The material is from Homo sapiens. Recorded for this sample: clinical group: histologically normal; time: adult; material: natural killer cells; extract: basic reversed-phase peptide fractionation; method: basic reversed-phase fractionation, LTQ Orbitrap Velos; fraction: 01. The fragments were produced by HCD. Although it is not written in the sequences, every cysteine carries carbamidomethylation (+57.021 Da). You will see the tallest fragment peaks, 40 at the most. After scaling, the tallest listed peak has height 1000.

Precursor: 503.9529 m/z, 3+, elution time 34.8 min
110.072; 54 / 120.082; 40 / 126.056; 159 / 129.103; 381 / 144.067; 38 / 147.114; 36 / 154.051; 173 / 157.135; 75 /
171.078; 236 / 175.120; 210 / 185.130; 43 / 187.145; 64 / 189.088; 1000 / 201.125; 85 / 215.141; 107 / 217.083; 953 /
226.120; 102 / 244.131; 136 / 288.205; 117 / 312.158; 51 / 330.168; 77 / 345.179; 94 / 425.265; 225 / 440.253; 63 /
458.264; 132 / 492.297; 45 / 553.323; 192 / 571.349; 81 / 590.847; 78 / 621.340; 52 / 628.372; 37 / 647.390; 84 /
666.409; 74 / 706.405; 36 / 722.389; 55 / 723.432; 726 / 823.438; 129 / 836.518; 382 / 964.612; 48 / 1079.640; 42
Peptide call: SELTDKLGLQHLR [99%]
Modified residues: none | Organism: Homo sapiens | Observed mass: 1508.837 Da | Order not fixed by the main ion series: S1-E2
Ions assigned: 110.072 -> imm. H | 175.120 -> y1 | 187.145 -> internal-LT-CO | 189.088 -> a2 | 215.141 -> internal-LT | 217.083 -> b2 | 244.131 -> internal-DK | 288.205 -> y2 | 312.158 -> b3-H2O | 330.168 -> b3 | 345.179 -> internal-TDK | 425.265 -> y3 | 458.264 -> internal-LTDK | 492.297 -> internal-LQHL | 553.323 -> y4 | 590.847 -> y10^2+ | 647.390 -> y11^2+ | 666.409 -> y5 | 706.405 -> y6-NH3 | 723.432 -> y6 | 836.518 -> y7 | 964.612 -> y8 | 1079.640 -> y9